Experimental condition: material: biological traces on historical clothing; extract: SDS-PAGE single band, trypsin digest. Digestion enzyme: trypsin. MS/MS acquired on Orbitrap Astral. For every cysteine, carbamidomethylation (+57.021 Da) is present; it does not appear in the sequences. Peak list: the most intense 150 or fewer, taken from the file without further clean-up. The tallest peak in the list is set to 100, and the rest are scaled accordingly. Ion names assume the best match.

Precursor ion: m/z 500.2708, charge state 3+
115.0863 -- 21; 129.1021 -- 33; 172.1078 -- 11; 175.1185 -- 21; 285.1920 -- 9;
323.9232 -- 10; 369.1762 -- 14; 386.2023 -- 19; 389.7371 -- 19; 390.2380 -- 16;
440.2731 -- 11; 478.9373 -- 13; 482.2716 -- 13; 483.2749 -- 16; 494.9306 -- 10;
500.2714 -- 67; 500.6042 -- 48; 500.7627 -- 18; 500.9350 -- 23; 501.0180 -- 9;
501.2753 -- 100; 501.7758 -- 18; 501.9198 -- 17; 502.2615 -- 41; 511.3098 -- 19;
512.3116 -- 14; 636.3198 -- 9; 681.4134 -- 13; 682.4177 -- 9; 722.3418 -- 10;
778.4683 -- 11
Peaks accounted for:
- 175.1185: y1+
- 440.2731: y3+
- 511.3098: y4+
- 681.4134: y6+
- 778.4683: y7+
- 389.7371: y7++
- 636.3198: y11++
- 478.9373: precursor-CH4SO+++
- 500.2714: precursor+++
- 390.2380: y7++ isotope
- 500.6042: precursor+++ isotope
- 500.9350: precursor+++ 2nd isotope
- 682.4177: y6+ isotope
Sequence: KVM[Oxidation]VCSPGLAHKR 99%
PTMs: oxidation on M3
Chemical formula: C63H111N21O17S2
Theoretical neutral mass: 1497.7908 Da
Cleavages seen: 6 of 12
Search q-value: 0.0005
Order not shown by the fragments: K1-V2, M3-S6, G8-L9, H11-K12